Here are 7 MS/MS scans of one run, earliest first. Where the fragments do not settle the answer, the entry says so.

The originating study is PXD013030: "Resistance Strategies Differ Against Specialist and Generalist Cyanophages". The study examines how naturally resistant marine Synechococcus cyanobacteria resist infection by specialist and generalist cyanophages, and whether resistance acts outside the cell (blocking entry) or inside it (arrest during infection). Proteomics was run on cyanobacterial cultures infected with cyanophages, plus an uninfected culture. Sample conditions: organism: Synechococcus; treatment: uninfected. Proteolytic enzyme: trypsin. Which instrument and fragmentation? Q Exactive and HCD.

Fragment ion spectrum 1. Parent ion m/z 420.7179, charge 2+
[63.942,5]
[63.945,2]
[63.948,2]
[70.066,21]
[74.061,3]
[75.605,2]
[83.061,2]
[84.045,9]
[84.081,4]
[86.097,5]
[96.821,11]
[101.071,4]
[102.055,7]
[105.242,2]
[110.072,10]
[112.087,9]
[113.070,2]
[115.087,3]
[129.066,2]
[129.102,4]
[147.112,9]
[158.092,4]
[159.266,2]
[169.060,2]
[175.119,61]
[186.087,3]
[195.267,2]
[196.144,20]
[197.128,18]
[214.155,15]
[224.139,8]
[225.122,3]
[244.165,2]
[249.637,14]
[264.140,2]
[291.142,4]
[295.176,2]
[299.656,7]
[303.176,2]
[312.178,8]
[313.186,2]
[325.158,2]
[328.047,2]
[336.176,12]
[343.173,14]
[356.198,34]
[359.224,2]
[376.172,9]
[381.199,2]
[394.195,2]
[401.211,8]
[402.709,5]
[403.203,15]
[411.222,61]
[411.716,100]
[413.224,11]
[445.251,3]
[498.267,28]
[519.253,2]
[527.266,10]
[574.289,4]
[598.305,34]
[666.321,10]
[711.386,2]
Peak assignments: 175.119 is y1 +R, 401.211 is y3 +PE, 498.267 is y4 +P, 249.637 is y4^2, 711.386 is y6 +GR, 356.198 is y6^2, 343.173 is b3 +EGR, 666.321 is b6 +PPE, 158.092 is y1-NH3, 169.060 is b2-H2O, 325.158 is b3-H2O, 102.055 is a1, 411.716 is precursor-H2O^2, 70.066 is imm. P, 84.045 is imm. E-H2O, 112.087 is imm. R-NH3
Rank 1: EGRPPER [doubtful]
Likely co-fragmented peptide: QLANTHR, charge 2, m/z 420.23; its peaks: 312.178 is y2, 313.186 is b3, 413.224 is y3, 527.266 is y4, 598.305 is y5

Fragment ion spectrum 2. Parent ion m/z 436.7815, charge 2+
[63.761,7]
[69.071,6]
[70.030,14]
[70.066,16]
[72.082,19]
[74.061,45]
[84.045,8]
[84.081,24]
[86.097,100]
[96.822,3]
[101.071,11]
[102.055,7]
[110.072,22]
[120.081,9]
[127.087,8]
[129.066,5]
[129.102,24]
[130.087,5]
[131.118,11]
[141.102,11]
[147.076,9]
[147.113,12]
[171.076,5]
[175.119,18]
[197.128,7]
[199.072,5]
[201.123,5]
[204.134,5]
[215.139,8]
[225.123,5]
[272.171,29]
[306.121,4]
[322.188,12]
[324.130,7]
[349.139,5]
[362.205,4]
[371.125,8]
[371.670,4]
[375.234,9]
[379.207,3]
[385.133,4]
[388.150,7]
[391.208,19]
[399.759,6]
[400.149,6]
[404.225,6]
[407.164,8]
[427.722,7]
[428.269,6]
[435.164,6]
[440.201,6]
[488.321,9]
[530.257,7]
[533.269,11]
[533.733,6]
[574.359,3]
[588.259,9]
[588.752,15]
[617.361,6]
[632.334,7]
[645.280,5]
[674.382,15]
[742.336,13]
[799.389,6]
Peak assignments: 175.119 is y1 +R, 375.234 is y3 +SL, 488.321 is y4 +L, 215.139 is b2 +LT, 197.128 is b2-H2O, 428.269 is precursor-NH3^2, 74.061 is imm. T, 86.097 is imm. L/I
Rank 1: LTGILSLR [tentative]

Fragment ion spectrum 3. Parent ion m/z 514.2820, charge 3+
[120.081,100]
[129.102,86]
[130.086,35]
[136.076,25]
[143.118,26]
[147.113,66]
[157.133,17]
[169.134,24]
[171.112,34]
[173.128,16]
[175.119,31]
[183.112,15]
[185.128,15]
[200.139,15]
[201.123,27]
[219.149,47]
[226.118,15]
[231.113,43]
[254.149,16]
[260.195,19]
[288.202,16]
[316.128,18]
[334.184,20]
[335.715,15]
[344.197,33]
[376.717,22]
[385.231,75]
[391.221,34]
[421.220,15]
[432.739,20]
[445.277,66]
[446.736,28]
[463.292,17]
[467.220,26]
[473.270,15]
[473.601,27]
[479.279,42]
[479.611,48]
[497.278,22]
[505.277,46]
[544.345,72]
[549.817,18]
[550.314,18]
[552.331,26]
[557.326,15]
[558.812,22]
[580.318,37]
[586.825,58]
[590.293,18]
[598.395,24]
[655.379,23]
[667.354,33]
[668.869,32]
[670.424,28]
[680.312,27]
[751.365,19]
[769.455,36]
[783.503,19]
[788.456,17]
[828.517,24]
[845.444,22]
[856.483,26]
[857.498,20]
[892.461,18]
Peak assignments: no assignments
Rank 1: none found

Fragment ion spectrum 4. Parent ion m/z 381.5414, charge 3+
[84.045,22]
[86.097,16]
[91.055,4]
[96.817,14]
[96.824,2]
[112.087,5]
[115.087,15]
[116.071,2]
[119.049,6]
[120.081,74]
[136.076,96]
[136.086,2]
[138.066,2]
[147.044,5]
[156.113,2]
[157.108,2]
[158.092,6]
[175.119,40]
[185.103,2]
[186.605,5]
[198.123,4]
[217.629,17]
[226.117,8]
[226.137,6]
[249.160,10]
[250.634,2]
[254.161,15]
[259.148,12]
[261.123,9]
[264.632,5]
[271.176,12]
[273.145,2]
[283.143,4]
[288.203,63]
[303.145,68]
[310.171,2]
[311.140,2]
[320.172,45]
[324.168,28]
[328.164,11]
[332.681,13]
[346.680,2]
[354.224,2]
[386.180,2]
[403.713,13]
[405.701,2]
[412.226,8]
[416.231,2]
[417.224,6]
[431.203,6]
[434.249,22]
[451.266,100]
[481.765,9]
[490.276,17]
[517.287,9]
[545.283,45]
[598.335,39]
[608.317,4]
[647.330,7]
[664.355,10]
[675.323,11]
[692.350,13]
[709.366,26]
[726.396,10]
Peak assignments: no assignments
Rank 1: unknown

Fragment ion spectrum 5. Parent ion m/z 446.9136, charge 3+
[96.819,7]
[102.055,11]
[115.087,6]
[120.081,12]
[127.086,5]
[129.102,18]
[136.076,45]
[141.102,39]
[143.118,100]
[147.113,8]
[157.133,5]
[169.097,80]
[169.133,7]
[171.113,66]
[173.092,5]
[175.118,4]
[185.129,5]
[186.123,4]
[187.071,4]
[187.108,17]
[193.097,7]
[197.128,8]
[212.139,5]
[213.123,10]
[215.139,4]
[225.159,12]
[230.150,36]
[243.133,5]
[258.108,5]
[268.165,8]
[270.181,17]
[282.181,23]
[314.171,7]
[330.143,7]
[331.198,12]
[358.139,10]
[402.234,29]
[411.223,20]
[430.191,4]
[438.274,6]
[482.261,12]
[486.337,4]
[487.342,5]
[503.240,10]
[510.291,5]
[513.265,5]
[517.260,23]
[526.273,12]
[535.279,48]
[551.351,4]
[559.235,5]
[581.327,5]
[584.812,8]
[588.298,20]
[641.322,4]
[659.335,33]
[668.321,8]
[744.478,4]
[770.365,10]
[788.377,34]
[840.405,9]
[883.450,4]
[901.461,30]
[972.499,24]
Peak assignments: no assignments
Rank 1: no peptide assigned

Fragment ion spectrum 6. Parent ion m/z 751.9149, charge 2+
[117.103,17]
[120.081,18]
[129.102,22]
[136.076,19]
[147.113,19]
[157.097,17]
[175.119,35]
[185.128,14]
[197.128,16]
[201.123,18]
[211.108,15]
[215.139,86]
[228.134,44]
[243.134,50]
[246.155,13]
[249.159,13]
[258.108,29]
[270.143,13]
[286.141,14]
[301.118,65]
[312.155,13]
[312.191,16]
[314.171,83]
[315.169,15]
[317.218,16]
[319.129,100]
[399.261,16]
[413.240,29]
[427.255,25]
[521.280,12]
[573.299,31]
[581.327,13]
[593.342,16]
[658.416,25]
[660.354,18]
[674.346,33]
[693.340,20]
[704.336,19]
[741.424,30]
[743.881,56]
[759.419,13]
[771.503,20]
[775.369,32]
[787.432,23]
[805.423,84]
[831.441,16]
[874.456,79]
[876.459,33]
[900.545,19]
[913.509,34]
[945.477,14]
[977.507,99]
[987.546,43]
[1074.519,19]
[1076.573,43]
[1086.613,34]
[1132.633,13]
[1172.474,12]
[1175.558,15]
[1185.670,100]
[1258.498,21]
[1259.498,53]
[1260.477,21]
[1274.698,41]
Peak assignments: 175.119 is y1 +R, 805.423 is y7, 876.459 is y8 +A, 977.507 is y9 +T, 1076.573 is y10 +V, 243.134 is b2 +LE, 314.171 is b3 +A, 427.255 is b4 +L, 741.424 is y7-CH4SO, 913.509 is y9-CH4SO, 215.139 is a2, 399.261 is a4, 270.143 is int. TAP, 413.240 is int. EALV
Rank 1: LEALVTAPVSM[+15.9949]SLR [confident]
Theoretical neutral mass: 1501.8174 Da | Matched intensity: 33% | Order not shown by the fragments: L1-E2, P8-L13

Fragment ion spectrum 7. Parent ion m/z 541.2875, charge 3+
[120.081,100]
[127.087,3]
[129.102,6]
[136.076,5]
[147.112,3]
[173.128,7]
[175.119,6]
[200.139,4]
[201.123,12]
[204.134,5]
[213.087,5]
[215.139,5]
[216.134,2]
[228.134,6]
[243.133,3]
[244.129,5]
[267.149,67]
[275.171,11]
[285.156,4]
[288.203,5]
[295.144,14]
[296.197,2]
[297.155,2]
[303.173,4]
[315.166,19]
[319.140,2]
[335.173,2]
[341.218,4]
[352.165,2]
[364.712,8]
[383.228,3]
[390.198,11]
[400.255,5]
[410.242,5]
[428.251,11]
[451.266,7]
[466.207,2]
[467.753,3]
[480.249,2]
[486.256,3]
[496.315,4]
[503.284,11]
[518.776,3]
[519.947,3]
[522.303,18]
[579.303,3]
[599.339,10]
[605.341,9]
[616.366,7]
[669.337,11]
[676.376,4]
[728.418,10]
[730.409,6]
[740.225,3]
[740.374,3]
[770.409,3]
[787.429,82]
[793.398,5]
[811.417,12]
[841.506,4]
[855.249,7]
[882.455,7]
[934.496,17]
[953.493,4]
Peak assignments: no assignments
Rank 1: no reliable match